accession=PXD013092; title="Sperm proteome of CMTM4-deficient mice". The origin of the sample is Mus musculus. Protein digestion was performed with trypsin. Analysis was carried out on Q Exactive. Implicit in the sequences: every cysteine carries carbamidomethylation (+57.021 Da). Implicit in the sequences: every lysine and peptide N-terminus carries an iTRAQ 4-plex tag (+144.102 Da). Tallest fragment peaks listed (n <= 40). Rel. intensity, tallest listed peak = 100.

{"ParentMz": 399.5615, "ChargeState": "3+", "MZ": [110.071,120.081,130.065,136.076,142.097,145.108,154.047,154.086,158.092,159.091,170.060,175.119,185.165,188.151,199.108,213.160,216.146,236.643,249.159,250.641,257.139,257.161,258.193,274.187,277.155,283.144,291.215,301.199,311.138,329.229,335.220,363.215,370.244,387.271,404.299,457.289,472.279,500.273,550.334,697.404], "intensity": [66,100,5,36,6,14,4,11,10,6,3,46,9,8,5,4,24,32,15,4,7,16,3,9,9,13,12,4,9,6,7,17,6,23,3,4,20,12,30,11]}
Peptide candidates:
* AFHFYLVR (99%)
Chemical formula: C57[13C]3H85N14[15N]O11
Explained intensity: 82%
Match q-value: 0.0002
Species: Mus musculus
Observed mass: 1195.663 Da
Residues the ladder does not order: none
Assignments: 110.071 imm. H, 120.081 imm. F, 136.076 imm. Y, 145.108 whole tag, 158.092 y1-NH3, 175.119 y1, 185.165 internal LV-CO, 188.151 a1, 213.160 internal LV, 216.146 b1, 249.159 internal YL-CO, 250.641 b3++, 257.161 y2-NH3, 274.187 y2, 277.155 internal YL, 283.144 internal FY-CO, 311.138 internal FY, 335.220 a2, 363.215 b2, 370.244 y3-NH3, 387.271 y3, 472.279 a3, 500.273 b3, 550.334 y4, 697.404 y5